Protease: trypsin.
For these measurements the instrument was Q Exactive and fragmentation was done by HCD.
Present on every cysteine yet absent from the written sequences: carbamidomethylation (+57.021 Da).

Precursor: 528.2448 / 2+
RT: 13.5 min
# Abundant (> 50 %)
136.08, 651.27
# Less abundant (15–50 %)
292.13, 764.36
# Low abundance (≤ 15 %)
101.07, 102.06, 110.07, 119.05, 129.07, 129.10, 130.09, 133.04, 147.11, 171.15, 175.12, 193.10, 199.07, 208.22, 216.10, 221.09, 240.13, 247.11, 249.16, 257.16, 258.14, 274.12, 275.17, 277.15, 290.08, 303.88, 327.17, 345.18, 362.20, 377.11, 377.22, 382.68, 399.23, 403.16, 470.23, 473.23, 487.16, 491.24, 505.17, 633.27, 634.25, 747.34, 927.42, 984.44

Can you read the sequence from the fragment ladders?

Given a precursor m/z of 528.2448 and a charge of 2+, the neutral mass equals 1054.475 Da.

From the C-terminus, the y series, with water plus one proton (19.018) as its origin:
y1 147.11: +128.09 = K
y2 275.17: +128.06 = Q
y3 362.20: +87.03 = S
y4 491.24: +129.04 = E
y5 651.27: +160.03 = C(+57.02)
y6 764.36: +113.09 = L/I
y7 927.42: +163.06 = Y
y8 984.44: +57.02 = G
Remainder from the last y ion to MH+: 71.04 = A

b ladder (N-terminus first), start = proton (1.007):
b(n) 129.07: +128.06 = a gap that could be Q, or A + G
b(n) 292.13: +163.06 = Y

The spectrum is assigned to AGYLCESQK, calculated mass 1054.475 Da. The masses do not tell L from I, so that choice is not read from the ladders.

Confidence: secure, 99%
Marked peaks: y1 = 147.11, y2 = 275.17, y3 = 362.20, y4 = 491.24, y5 = 651.27, y6 = 764.36, y6²⁺ = 382.68, y7 = 927.42, y8 = 984.44, b2 = 129.07, b3 = 292.13, y1-H2O = 129.10, y1-NH3 = 130.09, y2-H2O = 257.16, y2-NH3 = 258.14, y3-NH3 = 345.18, y4-H2O = 473.23, y5-H2O = 633.27, y5-NH3 = 634.25, y6-NH3 = 747.34, b3-H2O = 274.12, a2 = 101.07, int(GY-CO) = 193.10, int(SQ) = 216.10, int(GY) = 221.09, int(YL-CO) = 249.16, int(YL) = 277.15, int(CE) = 290.08, int(CES) = 377.11, int(LCE) = 403.16, int(CESQ) = 505.17, immonium E = 102.06, immonium C(cam) = 133.04, immonium Y = 136.08